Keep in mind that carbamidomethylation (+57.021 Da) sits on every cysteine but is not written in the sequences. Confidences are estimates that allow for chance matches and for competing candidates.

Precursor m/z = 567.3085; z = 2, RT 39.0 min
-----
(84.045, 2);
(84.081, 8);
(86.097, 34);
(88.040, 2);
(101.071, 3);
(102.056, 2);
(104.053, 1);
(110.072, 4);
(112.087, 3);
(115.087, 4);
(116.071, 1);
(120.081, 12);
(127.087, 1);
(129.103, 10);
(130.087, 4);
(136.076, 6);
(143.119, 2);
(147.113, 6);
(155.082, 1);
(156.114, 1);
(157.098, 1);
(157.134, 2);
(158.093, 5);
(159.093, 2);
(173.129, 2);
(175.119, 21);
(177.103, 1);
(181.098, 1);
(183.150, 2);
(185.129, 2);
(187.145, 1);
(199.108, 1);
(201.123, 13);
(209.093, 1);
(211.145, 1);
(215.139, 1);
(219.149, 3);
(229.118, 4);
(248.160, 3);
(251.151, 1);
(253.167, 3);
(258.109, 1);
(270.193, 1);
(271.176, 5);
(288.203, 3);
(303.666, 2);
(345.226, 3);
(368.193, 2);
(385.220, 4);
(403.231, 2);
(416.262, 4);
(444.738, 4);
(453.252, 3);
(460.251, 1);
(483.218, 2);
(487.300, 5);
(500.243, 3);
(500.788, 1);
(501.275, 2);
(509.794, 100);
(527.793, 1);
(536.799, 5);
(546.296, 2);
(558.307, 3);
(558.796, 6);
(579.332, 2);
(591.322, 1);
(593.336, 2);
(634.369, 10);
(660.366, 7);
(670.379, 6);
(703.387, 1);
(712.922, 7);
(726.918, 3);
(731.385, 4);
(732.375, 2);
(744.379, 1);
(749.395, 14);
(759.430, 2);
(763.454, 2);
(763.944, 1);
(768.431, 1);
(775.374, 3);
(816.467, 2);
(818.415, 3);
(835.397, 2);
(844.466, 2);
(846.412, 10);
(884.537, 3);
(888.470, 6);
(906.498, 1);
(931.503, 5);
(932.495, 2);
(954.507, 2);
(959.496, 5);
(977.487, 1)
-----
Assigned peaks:
y1 +R	175.119
y2 +L	288.203
y4 +GA	416.262
y5 +A	487.300
y6 +F	634.369
y7 +D	749.395
y8++ +R	453.252
y9++ +L	509.794
b2 +DL	229.118
b3 +R	385.220
b4 +D	500.243
b7 +FAG	775.374
b8 +A	846.412
b9 +L	959.496
y1-NH3	158.093
y2-H2O	270.193
y2-NH3	271.176
y7-H2O	731.385
y7-NH3	732.375
y8-NH3	888.470
y8-NH3++	444.738
y9-H2O++	500.788
b3-NH3	368.193
b4-NH3	483.218
a1	88.040
a2	201.123
a8	818.415
a9	931.503
precursor-H2O++	558.307
precursor-NH3++	558.796
internal-AL-CO	157.134
internal-AL	185.129
imm L/I	86.097
imm R-NH3	112.087
imm F	120.081
First choice: DLRDFAGALR
Estimated confidence: 99%
Mods: none; Molecular formula: C49H80N16O15; Theoretical neutral mass: 1132.5989 Da; Precursor error: +3.1 ppm; From protein: Indole-3-glycerol phosphate synthase (trpC, A0AB73FWW5); Observed mass: 1132.602 Da; Order taken from the database: none

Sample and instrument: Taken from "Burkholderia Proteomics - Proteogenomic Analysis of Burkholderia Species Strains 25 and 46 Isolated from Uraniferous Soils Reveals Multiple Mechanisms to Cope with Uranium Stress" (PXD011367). The biological source of the sample is Burkholderia sp. H5.7(2011). Conditions of this sample: strain: SRS-46; genome: SAMN08567954; material: cells; treatment: untreated (no uranium); dose: 0 µM uranium; time: 1 day; medium: 4 M medium with 0.04% yeast extract. Digest: trypsin. Note that the instrument was Q Exactive.